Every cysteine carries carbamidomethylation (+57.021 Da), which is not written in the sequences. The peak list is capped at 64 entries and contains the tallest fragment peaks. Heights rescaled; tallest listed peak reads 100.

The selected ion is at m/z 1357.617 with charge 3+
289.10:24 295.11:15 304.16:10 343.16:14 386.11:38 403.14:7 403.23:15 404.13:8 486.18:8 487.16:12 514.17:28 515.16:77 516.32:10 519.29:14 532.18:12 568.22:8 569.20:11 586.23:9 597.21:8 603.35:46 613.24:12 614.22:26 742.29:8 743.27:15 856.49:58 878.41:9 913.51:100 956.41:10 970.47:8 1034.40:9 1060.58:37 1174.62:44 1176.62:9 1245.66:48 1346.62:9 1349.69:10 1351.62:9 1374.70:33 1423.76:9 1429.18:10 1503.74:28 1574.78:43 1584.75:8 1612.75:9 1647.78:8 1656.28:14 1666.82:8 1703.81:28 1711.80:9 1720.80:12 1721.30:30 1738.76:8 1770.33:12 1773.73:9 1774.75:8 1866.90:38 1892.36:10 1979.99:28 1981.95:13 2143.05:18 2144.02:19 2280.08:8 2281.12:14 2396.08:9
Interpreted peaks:
304.16,y2
403.23,y3
516.32,y4
603.35,y5
856.49,y8
913.51,y9
1060.58,y10
1174.62,y11
1245.66,y12
1374.70,y13
1503.74,y14
1574.78,y15
1703.81,y16
1866.90,y17
1979.99,y18
2143.05,y19
2280.08,y20
1429.18,y25++
1612.75,y28++
1656.28,y29++
1720.80,y30++
1770.33,y31++
289.10,b2
403.14,b3
532.18,b4
1647.78,y29-NH3++
1711.80,y30-H2O++
386.11,b3-NH3
514.17,b4-H2O
515.16,b4-NH3
613.24,b5-H2O
614.22,b5-NH3
742.29,b6-H2O
743.27,b6-NH3
1034.40,b9-NH3
1773.73,b15-H2O
1774.75,b15-NH3
956.41,b16-NH3++
1351.62,precursor-H2O+++
343.16,int NEV
404.13,int CNE
1721.30,y30++ isotope
Proposed peptide: QCNEVESGFYFTTLDHYIYEAEEANFGPGVSIVER - 0.99
Mods: only the fixed ones; Molecular formula: C182H260N44O61S; Share of listed intensity explained: 82%; Bond coverage: 24 of 34; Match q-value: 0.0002; Order taken from the database: Q1-C2, G8-Y10, F11-D15, P28-V30, E34-R35

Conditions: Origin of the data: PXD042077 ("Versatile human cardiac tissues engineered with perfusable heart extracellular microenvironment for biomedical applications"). The material is from Sus scrofa domesticus. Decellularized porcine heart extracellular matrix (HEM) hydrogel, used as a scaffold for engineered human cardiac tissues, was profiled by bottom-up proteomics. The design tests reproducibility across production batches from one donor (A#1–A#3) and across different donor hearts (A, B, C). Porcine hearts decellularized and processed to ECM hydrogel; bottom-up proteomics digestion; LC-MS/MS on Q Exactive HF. Sample details: material: decellularized heart extracellular matrix hydrogel. The digestion used trypsin. Fragment spectra were generated by HCD and measured on Q Exactive HF.